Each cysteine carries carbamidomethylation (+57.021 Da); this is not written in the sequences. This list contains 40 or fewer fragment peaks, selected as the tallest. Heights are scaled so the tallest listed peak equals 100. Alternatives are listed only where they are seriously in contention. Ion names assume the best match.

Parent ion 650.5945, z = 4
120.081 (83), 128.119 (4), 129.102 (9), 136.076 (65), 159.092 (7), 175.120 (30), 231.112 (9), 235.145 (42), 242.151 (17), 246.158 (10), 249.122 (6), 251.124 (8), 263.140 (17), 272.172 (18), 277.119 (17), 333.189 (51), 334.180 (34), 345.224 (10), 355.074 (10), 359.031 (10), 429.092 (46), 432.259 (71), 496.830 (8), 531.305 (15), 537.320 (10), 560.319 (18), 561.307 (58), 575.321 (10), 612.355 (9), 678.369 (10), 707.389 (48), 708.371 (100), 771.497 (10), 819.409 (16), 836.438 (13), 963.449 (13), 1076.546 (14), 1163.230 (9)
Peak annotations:
y1+ +R	175.120
y2+ +A	246.158
y3+ +S	333.189
y4+ +V	432.259
y5+ +Q(deam)	561.307
y6+ +F	708.371
y7+ +Q	836.438
b2+ +VY	263.140
b3+ +A	334.180
b5+ +LQ	575.321
y7-NH3+	819.409
a2+	235.145
internal LQ	242.151
internal FQ(deam)-CO	249.122
internal FQ(deam)	277.119
imm(F)	120.081
imm(Y)	136.076
Likeliest peptide: VYALQPLDHEELELLQFQ(deam)VSAR 60%; else VYALQPLDHEELELLQ(deam)FQVSAR 20%; else VYALQPLDHEELELLQFQVSAR picked at isotope +1 5%
Measured neutral mass: 2598.349 Da

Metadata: Organism(s): Homo sapiens. Proteolysis was carried out with trypsin. Fragmentation was done with HCD.